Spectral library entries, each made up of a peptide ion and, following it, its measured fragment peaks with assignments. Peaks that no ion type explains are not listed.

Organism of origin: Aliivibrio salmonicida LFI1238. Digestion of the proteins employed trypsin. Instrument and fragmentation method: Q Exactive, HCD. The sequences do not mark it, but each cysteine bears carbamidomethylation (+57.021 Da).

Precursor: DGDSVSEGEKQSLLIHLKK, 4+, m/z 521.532
> 145.061[69.7] a2
> 147.113[47.5] y1
> 173.056[93.0] b2
> 257.197[16.4] y2-18
> 260.087[11.0] a3
> 263.179[15.5] y4^2
> 270.072[27.1] b3-18
> 274.103[12.2] int SEG
> 275.208[38.1] y2
> 288.082[46.1] b3
> 319.721[10.0] y5^2
> 357.104[23.6] b4-18
> 364.234[32.6] int LIH
> 375.115[12.4] b4
> 379.245[16.6] int HLK
> 388.292[30.5] y3
> 403.146[10.3] int SEGE
> 465.288[10.8] y12^3
> 477.319[11.8] int LLIH
> 507.340[12.4] y4-18
> 525.351[71.1] y4
> 537.314[49.6] y14^3
> 638.435[45.6] y5
> 697.429[41.1] y12^2
> 751.519[37.9] y6
> 761.953[12.1] y13^2
> 762.454[14.5] y13^2+i
> 796.460[11.4] y14-18^2
> 805.467[100.0] y14^2
> 951.635[23.9] y8
> 1079.692[14.6] y9
Est. probability: 99%

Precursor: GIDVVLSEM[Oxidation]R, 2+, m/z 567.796
> 84.045[11.5] E-18 immonium
> 86.097[100.0] L/I immonium
> 88.040[3.2] D immonium
> 102.055[13.5] E immonium
> 104.053[2.6] M immonium
> 143.118[57.4] a2
> 158.093[2.2] y1-17
> 171.113[28.0] b2
> 171.149[3.2] int VV-28
> 173.128[3.9] int LS-28
> 175.119[13.0] y1
> 185.165[3.9] int VL-28
> 187.108[18.8] int DV-28
> 189.087[9.4] int SE-28
> 199.071[6.3] int SE-18
> 199.144[2.8] int VV
> 201.123[7.4] int LS
> 213.160[2.9] int VL
> 215.103[10.9] int DV
> 217.082[8.5] int SE
> 229.118[3.7] int ID
> 258.144[2.9] a3
> 258.156[5.3] y2-64
> 268.129[2.4] b3-18
> 286.139[48.4] b3
> 314.170[4.0] int DVV
> 322.155[4.4] y2
> 357.213[10.9] a4
> 385.208[11.1] b4
> 451.197[2.7] y3
> 456.281[2.3] a5
> 474.231[11.5] y8-17^2
> 484.275[3.0] b5
> 538.229[14.0] y4
> 587.315[18.1] y5-64
> 651.313[15.2] y5
> 686.383[14.8] y6-64
> 750.381[10.4] y6
> 785.449[2.5] y7-64
> 849.449[1.8] y7
> 900.480[3.9] y8-64
> 964.478[1.8] y8
Est. probability: 99%